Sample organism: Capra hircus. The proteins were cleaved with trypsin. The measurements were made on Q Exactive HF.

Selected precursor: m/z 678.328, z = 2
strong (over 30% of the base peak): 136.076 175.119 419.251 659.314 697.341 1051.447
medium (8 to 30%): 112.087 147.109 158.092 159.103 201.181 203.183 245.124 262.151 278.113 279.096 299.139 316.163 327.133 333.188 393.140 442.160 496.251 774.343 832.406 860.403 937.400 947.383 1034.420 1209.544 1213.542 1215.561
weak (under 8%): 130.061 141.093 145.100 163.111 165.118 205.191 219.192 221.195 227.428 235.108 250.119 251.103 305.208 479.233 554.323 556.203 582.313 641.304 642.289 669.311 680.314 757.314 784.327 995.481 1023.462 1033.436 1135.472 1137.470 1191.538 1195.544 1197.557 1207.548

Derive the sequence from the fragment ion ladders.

Since the precursor at m/z 678.328 has charge 2+, its neutral mass is 1354.641 Da.

y-ion series, C-terminus onward, starting at 19.018 (water plus a proton):
y1 175.119: +156.101 = R
y2 262.151: +87.032 = S
y3 333.188: +71.037 = A
y4 496.251: +163.063 = Y
y5 659.314: +163.063 = Y
y6 774.343: +115.029 = D
y7 937.400: +163.057 = Y
Delta (MH+ - last y): 418.25 = N with the terminal +304.21

b ladder, read from the N-terminal end, beginning with a proton (1.007):
b1 419.251: +418.244 = N with the terminal +304.21
b2 582.313: +163.062 = Y
b3 697.341: +115.028 = D
b4 860.403: +163.062 = Y
b5 1023.462: +163.059 = Y
The whole peptide (MH+ - H2O) lies 314.18 above the last b ion, matching an unassigned stretch

The peptide that matches is (itraq8)-NYDYYASR, with a calculated mass of 1354.646 Da.

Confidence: 0.99
Assigned peaks: 175.119 y1 | 262.151 y2 | 333.188 y3 | 496.251 y4 | 659.314 y5 | 774.343 y6 | 937.400 y7 | 419.251 b1 | 582.313 b2 | 697.341 b3 | 860.403 b4 | 1023.462 b5 | 158.092 y1-NH3 | 245.124 y2-NH3 | 316.163 y3-NH3 | 479.233 y4-NH3 | 641.304 y5-H2O | 642.289 y5-NH3 | 757.314 y6-NH3 | 680.314 b3-NH3 | 554.323 a2 | 832.406 a4 | 995.481 a5 | 235.108 int. YA | 251.103 int. YD-CO | 279.096 int. YD | 299.139 int. YY-CO | 327.133 int. YY | 442.160 int. YDY | 112.087 imm R-NH3 | 136.076 imm Y